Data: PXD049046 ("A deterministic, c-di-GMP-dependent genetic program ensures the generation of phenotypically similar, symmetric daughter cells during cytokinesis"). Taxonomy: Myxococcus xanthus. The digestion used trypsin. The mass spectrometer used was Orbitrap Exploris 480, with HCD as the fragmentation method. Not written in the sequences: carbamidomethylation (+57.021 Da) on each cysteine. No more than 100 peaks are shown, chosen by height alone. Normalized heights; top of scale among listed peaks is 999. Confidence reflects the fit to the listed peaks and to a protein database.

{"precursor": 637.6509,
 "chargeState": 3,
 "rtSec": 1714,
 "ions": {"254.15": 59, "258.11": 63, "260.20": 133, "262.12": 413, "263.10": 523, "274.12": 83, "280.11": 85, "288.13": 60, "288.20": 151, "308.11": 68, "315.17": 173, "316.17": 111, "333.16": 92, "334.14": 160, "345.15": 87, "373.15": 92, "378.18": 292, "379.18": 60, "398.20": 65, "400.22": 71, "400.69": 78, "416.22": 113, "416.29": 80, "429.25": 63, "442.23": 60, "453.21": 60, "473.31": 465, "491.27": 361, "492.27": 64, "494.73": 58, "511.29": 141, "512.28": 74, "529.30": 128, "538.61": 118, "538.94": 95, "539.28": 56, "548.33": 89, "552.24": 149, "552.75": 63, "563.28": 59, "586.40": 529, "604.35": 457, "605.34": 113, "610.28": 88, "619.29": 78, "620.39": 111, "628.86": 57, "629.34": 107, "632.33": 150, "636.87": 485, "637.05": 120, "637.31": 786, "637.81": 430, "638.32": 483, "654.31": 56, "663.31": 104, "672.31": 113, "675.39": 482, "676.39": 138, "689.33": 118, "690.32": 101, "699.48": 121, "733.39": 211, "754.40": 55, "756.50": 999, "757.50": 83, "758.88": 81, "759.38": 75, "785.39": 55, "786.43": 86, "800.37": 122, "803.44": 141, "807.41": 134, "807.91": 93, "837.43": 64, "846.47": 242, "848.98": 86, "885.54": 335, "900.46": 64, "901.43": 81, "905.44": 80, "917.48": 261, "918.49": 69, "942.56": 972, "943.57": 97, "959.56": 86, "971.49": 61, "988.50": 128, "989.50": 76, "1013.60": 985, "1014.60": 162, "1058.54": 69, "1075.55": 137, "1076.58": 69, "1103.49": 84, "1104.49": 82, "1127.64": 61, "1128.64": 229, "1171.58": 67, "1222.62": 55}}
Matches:
- TNVTLCFSANQALLCAK (99%)
Formula: C81H135N23O26S2
Calculated monoisotopic mass: 1909.9390 Da
Matched intensity: 22%
Bond coverage: 12 of 16
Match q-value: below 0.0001
From protein: Probable transaldolase (tal, Q1CZW4)
Species: Myxococcus xanthus
Neutral mass: 1909.931 Da
Fragment ions:
m/z 315.17: b3
m/z 378.18: y3
m/z 379.18: y3 iso1
m/z 398.20: b4-H2O
m/z 416.22: b4
m/z 491.27: y4
m/z 492.27: y4 iso1
m/z 511.29: b5-H2O
m/z 512.28: b5-NH3
m/z 529.30: b5
m/z 604.35: y5
m/z 672.31: b6-NH3
m/z 675.39: y6
m/z 676.39: y6 iso1
m/z 689.33: b6
m/z 786.43: y7-NH3
m/z 803.44: y7
m/z 900.46: y8-NH3
m/z 905.44: y16 2+
m/z 917.48: y8
m/z 918.49: y8 iso1
m/z 971.49: y9-NH3
m/z 1058.54: y10-NH3
m/z 1075.55: y10
m/z 1222.62: y11
Probable second peptide in the scan: FNAGEGIIGGVLK, charge 2, m/z 637.86; its peaks: y2 260.20, b2 262.12, b3 333.16, y4 416.29, y5 473.31, y6 586.40, y7 699.48, y8 756.50, y9 885.54, y10 942.56, y11 1013.60, y12 1127.64